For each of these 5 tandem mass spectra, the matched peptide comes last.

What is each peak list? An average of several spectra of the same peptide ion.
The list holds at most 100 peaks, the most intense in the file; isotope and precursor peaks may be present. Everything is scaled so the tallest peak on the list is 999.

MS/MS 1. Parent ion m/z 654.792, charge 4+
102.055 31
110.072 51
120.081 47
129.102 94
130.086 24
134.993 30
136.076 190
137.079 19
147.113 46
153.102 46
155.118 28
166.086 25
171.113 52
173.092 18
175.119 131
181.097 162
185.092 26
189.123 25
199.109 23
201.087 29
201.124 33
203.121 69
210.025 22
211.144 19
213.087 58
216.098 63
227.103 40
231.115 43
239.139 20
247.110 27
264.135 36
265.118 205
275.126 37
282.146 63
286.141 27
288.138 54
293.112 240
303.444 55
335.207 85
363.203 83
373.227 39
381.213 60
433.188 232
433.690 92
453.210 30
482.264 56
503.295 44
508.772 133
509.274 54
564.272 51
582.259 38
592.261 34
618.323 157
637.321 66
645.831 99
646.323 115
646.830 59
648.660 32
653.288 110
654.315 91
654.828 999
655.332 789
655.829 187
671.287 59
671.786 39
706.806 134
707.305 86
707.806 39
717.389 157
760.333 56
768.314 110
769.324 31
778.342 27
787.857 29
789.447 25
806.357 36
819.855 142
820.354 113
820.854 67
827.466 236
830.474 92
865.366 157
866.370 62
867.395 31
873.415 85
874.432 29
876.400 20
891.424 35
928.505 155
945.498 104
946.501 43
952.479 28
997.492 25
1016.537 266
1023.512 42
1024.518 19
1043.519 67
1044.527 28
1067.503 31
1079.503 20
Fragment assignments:
175.119  y1 +R
453.210  y3 +YD
582.259  y4 +E
768.314  y6 +DA
865.366  y7 +P
433.188  y7++
275.126  b2 +HH
1079.503  b8
671.287  b10++ +M(+15.99)D
706.806  b11++ +A
819.855  b13++ +PE
876.400  b14++ +I
760.333  y13-H2O++
867.395  b14-H2O++
102.055  imm. E
110.072  imm. H
136.076  imm. Y
137.079  imm. Y isotope
433.690  y7++ isotope
671.786  b10++ isotope
707.305  b11++ isotope
707.806  b11++ 2nd isotope
769.324  y6 isotope
820.354  b13++ isotope
820.854  b13++ 2nd isotope
866.370  y7 isotope
Top hit: HHEYLYHVM(+15.99)DAPEIPDAEYDR
How sure: 99%

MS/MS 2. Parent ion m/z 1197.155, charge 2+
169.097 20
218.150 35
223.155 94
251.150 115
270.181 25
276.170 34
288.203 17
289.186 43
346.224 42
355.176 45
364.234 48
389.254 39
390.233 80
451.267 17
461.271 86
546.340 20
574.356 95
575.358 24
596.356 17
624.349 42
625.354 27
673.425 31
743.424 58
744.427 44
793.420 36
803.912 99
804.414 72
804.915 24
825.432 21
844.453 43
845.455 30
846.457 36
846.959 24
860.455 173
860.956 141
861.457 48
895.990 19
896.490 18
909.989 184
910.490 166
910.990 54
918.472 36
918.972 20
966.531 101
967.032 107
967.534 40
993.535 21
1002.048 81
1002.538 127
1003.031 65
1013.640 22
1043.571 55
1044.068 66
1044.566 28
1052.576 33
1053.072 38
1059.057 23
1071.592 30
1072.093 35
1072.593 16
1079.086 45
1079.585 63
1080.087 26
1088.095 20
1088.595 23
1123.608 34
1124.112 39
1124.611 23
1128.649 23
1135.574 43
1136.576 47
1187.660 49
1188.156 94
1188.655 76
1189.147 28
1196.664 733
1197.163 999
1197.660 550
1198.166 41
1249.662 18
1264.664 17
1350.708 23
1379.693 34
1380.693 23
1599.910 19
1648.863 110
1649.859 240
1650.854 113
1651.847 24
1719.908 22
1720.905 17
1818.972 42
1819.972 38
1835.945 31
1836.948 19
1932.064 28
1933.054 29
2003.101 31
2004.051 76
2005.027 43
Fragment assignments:
218.150  y2 +AK
289.186  y3 +A
390.233  y4 +T
461.271  y5 +A
574.356  y6 +L
673.425  y7 +V
251.150  b2 +HI
364.234  b3 +I
451.267  b4 +S
793.420  b7 +IND
993.535  b9 +LS
1264.664  b11 +RD
1379.693  b12 +D
1002.538  b18++
346.224  b3-H2O
546.340  b5-H2O
223.155  a2
1188.156  precursor-H2O++
1197.163  precursor++
575.358  y6 isotope
1003.031  b18++ isotope
1188.655  precursor-H2O++ isotope
1189.147  precursor-H2O++ 2nd isotope
1197.660  precursor++ isotope
1198.166  precursor++ 2nd isotope
1380.693  b12 isotope
Top hit: HIISINDLSRDDLN(+0.98)LVLATAAK
How sure: 99%

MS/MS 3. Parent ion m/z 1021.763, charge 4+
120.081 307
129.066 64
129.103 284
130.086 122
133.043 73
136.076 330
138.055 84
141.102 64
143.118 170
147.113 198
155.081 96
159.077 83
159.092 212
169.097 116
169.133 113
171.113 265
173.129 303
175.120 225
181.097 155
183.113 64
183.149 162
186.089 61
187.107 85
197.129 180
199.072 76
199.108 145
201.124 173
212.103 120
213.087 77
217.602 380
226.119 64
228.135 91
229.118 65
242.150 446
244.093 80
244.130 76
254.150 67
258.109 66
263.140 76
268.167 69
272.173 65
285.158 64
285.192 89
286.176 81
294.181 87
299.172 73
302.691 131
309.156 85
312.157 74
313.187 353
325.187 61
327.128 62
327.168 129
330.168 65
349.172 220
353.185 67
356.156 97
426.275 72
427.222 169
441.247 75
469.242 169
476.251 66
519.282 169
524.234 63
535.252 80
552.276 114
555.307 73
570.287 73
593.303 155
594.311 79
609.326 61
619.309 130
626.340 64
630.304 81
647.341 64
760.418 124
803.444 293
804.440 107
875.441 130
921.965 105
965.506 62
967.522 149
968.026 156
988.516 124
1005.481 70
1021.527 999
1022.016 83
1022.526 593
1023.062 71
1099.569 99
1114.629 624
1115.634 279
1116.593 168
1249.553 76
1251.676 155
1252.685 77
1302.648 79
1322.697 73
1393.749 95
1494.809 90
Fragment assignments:
175.120  y1 +R
593.303  y5
803.444  y7 +PI
1114.629  y10 +PTL
1251.676  y11 +H
626.340  y11++
1322.697  y12 +A
1393.749  y13 +A
1494.809  y14 +T
967.522  y18++
171.113  b2 +GL
242.150  b3 +A
313.187  b4 +A
426.275  b5 +I
143.118  a2
285.192  a4
226.119  int(TAA-H2O)
244.130  int(TAA)
258.109  int(GEA)
268.167  int(LTA-H2O)
286.176  int(LTA)
309.156  int(PTQ-H2O)
327.168  int(PTQ)
356.156  int(PGSN)
469.242  int(PGSNL)
570.287  int(PGSNLT)
120.081  imm. F
136.076  imm. Y
594.311  y5 isotope
804.440  y7 isotope
968.026  y18++ isotope
1115.634  y10 isotope
1252.685  y11 isotope
Top hit: GLAAIYDAEPGSNLTASGEAFDPTQLTAAHPTLPIPSYAR
How sure: 90%

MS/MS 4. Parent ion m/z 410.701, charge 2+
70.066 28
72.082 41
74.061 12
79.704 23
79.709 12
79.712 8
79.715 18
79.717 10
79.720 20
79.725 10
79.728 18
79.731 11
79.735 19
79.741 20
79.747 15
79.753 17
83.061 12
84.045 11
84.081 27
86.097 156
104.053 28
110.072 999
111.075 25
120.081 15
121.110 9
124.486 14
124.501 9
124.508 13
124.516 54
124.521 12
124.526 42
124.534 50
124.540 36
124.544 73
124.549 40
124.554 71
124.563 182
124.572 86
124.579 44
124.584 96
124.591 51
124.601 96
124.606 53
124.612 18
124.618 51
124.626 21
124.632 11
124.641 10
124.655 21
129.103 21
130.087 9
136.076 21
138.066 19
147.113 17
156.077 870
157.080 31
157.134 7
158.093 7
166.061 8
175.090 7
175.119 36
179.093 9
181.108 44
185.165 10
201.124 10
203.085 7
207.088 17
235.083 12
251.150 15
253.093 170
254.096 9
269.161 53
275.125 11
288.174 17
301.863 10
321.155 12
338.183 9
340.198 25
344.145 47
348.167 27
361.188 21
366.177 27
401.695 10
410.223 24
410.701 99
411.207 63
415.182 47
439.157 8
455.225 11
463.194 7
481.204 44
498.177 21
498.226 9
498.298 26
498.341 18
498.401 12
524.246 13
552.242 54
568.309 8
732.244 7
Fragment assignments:
156.077  y1 +H
269.161  y2 +L
340.198  y3 +A
455.225  y4 +D
568.309  y5 +L
253.093  b2 +HD
366.177  b3 +L
481.204  b4 +D
552.242  b5 +A
138.066  y1-H2O
251.150  y2-H2O
235.083  b2-H2O
348.167  b3-H2O
463.194  b4-H2O
338.183  a3
524.246  a5
401.695  precursor-H2O++
410.701  precursor++
344.145  int(DLD)
415.182  int(DLDA)
86.097  imm. L/I
110.072  imm. H
111.075  imm. H isotope
157.080  y1 isotope
254.096  b2 isotope
411.207  precursor++ isotope
Top hit: HDLDALH
How sure: 98%

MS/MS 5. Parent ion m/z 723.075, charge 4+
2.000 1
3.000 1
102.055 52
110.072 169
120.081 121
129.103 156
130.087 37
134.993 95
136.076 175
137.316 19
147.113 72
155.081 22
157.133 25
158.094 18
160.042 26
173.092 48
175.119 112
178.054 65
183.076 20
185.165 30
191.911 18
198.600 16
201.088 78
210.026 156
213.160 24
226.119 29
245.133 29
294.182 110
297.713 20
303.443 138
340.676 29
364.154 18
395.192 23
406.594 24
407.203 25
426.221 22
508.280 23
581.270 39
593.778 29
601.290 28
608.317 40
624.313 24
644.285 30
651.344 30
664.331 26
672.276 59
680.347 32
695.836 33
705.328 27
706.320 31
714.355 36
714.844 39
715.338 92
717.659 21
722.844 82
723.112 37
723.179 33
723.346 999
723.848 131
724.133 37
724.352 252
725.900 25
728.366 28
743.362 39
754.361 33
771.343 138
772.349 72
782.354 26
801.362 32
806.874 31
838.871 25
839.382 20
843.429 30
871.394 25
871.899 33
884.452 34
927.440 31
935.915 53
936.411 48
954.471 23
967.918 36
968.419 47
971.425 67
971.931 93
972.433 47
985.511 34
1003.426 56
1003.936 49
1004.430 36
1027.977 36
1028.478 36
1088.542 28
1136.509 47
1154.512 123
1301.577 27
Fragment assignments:
175.119  y1 +R
843.429  y7
695.836  y11++
838.871  y14++ +NGD
967.918  y16++ +EE
1003.426  y17++ +A
672.276  b6
771.343  b7 +V
884.452  b8 +I
158.094  y1-NH3
806.874  y14-CH4SO++
935.915  y16-CH4SO++
971.425  y17-CH4SO++
407.203  b4-H2O
644.285  a6
102.055  imm. E
110.072  imm. H
136.076  imm. Y
772.349  b7 isotope
839.382  y14++ isotope
936.411  y16-CH4SO++ isotope
968.419  y16++ isotope
971.931  y17-CH4SO++ isotope
972.433  y17-CH4SO++ 2nd isotope
1003.936  y17++ isotope
1004.430  y17++ 2nd isotope
Top hit: HSLSSC(+57.02)VIAEENGDM(+15.99)ERDYAYTIGR
How sure: 90%

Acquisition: The analysed material came from Escherichia coli. For these spectra the fragmentation method was HCD.